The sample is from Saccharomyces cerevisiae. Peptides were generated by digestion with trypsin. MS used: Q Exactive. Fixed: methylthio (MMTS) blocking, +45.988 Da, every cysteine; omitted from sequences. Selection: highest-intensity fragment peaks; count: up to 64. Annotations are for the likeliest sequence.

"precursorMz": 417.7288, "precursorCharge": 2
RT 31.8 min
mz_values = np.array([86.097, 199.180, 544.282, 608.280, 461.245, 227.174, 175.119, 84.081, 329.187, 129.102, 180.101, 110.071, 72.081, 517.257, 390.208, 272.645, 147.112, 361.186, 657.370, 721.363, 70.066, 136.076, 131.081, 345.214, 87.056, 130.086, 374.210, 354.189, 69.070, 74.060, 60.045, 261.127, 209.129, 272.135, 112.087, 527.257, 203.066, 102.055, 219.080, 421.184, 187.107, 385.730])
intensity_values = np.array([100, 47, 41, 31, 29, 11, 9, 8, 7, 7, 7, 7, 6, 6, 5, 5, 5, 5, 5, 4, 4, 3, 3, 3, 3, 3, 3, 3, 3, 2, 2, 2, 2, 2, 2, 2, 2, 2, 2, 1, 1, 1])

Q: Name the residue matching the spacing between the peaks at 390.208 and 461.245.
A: Gap 71.037: alanine (A), residue mass 71.037.

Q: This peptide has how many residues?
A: 7 residues long.

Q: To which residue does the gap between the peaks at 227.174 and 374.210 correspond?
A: The two peaks differ by 147.036; this matches methionine (M) with oxidation, residue mass 147.035.

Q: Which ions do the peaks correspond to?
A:
175.119 y1
390.208 y3
461.245 y4
608.280 y5
721.363 y6
361.186 y6²⁺
227.174 b2
374.210 b3
272.135 y2-NH3
544.282 y5-CH4SO
657.370 y6-CH4SO
329.187 y6-CH4SO²⁺
199.180 a2
385.730 p-CH4SO²⁺
219.080 internal-M[+15.9949]A
261.127 internal-IM[+15.9949]
74.060 imm. T
86.097 imm. L/I
87.056 imm. N
112.087 imm. R-NH3

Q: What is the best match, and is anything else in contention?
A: IIM[+15.9949]ATNR
Match confidence: 99%
Runners-up: none

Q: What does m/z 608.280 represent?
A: m/z 608.280 is identified as y5, representing the last 5 residues (MATNR), charge 1+.

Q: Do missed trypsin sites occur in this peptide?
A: Missed sites: 0.

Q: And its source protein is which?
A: 26S proteasome subunit RPT4 (RPT4, P53549), residues 323 to 329 (other genes whose proteins hold it: 1).